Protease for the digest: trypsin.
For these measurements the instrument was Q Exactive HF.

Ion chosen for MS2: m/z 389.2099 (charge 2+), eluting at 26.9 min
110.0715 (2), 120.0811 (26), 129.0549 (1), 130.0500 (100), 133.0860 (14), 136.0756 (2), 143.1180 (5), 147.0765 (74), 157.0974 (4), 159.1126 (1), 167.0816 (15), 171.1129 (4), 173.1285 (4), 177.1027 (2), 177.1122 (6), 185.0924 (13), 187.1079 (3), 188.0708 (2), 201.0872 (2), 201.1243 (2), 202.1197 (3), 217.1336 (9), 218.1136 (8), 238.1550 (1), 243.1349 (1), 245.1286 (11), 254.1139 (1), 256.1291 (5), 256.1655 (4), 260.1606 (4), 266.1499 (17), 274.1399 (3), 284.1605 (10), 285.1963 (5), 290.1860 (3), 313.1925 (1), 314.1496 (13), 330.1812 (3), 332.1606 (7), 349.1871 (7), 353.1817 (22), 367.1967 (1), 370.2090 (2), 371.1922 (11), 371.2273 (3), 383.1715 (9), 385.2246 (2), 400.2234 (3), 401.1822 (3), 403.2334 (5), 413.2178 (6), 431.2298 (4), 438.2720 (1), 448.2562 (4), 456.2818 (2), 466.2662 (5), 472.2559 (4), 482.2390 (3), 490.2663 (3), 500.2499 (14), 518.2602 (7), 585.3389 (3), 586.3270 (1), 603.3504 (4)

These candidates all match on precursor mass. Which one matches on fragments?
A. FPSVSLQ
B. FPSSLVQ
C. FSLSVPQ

A

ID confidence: probable
Annotated peaks:
130.0500 y1-NH3+
147.0765 y1+
120.0811 F immonium
266.1499 int(PSV-H2O)
167.0816 int(PS-H2O)
500.2499 b5-H2O+
185.0924 int(PS)
314.1496 b3-H2O+
371.1922 int(PSVS)
245.1286 b2+
284.1605 int(PSV)
217.1336 a2+
518.2602 b5+
332.1606 b3+
413.2178 b4-H2O+
403.2334 a4+
256.1291 int(SVS-H2O)
157.0974 int(PS-CO)
173.1285 int(SL-CO)
260.1606 y2+
431.2298 b4+
274.1399 int(SVS)
187.1079 int(SV)
490.2663 a5+
201.1243 int(SL)
243.1349 y2-NH3+
159.1126 int(SV-CO)